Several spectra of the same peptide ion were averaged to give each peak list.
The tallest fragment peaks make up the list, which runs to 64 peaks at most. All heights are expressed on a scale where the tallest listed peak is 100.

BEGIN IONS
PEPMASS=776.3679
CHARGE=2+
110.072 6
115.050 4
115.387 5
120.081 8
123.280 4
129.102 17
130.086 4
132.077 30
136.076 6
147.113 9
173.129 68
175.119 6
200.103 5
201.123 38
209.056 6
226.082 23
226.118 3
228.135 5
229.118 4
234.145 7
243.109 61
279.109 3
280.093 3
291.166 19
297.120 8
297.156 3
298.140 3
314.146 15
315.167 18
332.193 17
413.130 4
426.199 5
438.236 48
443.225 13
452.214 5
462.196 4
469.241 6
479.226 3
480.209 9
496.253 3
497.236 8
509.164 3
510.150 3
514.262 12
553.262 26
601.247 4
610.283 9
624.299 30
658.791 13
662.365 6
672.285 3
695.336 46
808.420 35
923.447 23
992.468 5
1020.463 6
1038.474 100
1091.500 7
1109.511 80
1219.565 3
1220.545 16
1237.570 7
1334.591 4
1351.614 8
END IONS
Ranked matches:
1. SLNQAN[Deamidated]DIAADFGSK: 99%
PTMs: deamidation on N6
Formula: C65H102N18O26
Theoretical neutral mass: 1550.7213 Da
Explained intensity: 80%
Bonds covered: 13 of 14
Protein: Biopolymer transport protein ExbB (exbB, P0ABU7)
Location: 67-81
Residues whose order the peaks leave open: S1-L2
Fragment annotation: {"120.081": "imm. F", "129.102": "y1-H2O", "130.086": "y1-NH3", "147.113": "y1", "173.129": "a2", "200.103": "int QA", "201.123": "b2", "228.135": "int LN", "229.118": "int DI", "234.145": "y2", "243.109": "int NQ", "291.166": "y3", "297.156": "b3-H2O", "298.140": "b3-NH3", "314.146": "int NQA", "315.167": "b3", "426.199": "b4-NH3", "438.236": "y4", "443.225": "b4", "496.253": "b5-H2O", "497.236": "b5-NH3", "514.262": "b5", "553.262": "y5", "610.283": "y12-H2O^2", "624.299": "y6", "695.336": "y7", "808.420": "y8", "923.447": "y9", "1020.463": "y10-H2O", "1038.474": "y10", "1091.500": "y11-H2O", "1109.511": "y11", "1219.565": "y12-H2O", "1220.545": "y12-NH3", "1237.570": "y12", "1334.591": "y13-NH3", "1351.614": "y13"}

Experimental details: The sample originates from Escherichia coli. Acquired with HCD fragmentation.